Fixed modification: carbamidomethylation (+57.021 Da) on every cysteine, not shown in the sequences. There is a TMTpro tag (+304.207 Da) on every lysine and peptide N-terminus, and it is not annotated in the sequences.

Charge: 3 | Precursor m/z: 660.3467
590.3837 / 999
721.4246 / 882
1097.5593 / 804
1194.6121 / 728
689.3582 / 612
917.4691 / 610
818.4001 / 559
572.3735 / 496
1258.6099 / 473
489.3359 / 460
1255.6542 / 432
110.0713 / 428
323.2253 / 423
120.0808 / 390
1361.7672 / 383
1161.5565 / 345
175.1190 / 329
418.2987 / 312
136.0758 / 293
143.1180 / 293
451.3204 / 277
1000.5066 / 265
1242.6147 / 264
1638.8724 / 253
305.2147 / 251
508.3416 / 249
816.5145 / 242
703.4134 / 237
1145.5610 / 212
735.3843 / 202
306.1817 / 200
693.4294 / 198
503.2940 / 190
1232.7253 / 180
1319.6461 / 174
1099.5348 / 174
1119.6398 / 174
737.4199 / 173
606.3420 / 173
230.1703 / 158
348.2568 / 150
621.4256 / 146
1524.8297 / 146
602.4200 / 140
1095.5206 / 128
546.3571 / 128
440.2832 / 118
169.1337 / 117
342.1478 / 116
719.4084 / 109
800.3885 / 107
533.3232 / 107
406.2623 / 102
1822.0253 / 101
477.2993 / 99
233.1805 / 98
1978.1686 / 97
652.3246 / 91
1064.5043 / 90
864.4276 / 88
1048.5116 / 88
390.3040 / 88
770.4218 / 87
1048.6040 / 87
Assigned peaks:
- y1 +R, 175.1190
- y5, 503.2940
- y7 +GE, 689.3582
- y8 +E, 818.4001
- y9 +V, 917.4691
- y10 +M[Oxidation], 1064.5043
- y11 +P, 1161.5565
- y12 +P, 1258.6099
- b1 +L, 418.2987
- b2 +A, 489.3359
- b3 +T, 590.3837
- b4 +M, 721.4246
- y8-H2O, 800.3885
- y10-CH4SO, 1000.5066
- y11-CH4SO, 1097.5593
- y12-CH4SO, 1194.6121
- b3-H2O, 572.3735
- b4-H2O, 703.4134
- a1, 390.3040
- a4, 693.4294
- PPM[Oxidation] internal, 342.1478
- intact tag, 305.2147
Peptide matches: {"LATMPPM[Oxidation]VEGEGLASR": 0.85, "LATM[Oxidation]PPMVEGEGLASR": 0.15}
The doubt is over which residue is modified.
Formula: C78[13C]7H144N20[15N]2O27S2
Monoisotopic mass: 1978.0188 Da
Mass error: -0.3 ppm
Explained intensity: 53%
Bonds covered: 11 of 15
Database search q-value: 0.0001
Residues whose order the peaks leave open: G10-E11, G12-S15

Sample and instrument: Sample from Rattus norvegicus. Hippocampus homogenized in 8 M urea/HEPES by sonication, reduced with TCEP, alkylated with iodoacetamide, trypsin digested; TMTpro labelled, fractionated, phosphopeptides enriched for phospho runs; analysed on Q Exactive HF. The sample: material: hippocampus; time: aged (70 weeks old at start); tmt mix: ethanol gavage and water gavage rats; fraction: 3. The sample was digested using trypsin. Instrument for these spectra: Q Exactive HF.